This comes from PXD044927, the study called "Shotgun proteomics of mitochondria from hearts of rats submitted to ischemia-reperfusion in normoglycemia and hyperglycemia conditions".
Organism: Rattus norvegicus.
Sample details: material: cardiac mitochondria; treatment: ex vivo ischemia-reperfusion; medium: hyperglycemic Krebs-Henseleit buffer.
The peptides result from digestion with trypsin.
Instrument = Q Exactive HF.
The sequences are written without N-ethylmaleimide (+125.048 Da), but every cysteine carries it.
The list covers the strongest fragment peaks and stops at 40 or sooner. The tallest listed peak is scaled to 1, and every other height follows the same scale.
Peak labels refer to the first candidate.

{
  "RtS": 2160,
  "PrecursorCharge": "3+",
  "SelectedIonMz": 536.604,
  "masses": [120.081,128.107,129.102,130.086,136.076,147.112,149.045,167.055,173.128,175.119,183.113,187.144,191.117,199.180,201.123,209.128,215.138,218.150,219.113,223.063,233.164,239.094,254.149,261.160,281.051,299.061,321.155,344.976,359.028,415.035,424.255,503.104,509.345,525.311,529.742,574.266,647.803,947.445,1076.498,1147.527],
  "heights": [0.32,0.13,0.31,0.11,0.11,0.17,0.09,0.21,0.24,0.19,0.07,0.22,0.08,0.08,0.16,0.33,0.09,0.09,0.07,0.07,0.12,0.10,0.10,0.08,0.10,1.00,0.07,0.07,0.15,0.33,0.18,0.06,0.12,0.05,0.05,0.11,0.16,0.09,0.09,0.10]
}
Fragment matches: 147.112 (y1 +K); 218.150 (y2 +A); 525.311 (y5 +GHL); 947.445 (y8 +GCH); 1076.498 (y9 +E); 1147.527 (y10 +A); 574.266 (y10^2); 647.803 (y11^2 +F); 201.123 (b2 +VT); 129.102 (y1-H2O); 130.086 (y1-NH3); 529.742 (y9-H2O^2); 183.113 (b2-H2O); 173.128 (a2); 120.081 (Imm-F)
Sequence: VTIFAEGCHGHLAK 99%
Modifications: only the fixed ones | Chemical formula: C72H110N20O20S | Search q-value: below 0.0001 | Protein match: Electron transfer flavoprotein-ubiquinone oxidoreductase, mitochondrial (Etfdh, Q6UPE1) | Residues: 240-253 | Protein's organism: Rattus norvegicus | Measured neutral mass: 1606.790 Da | Residues whose order the peaks leave open: V1-T2, G7-H9, G10-L12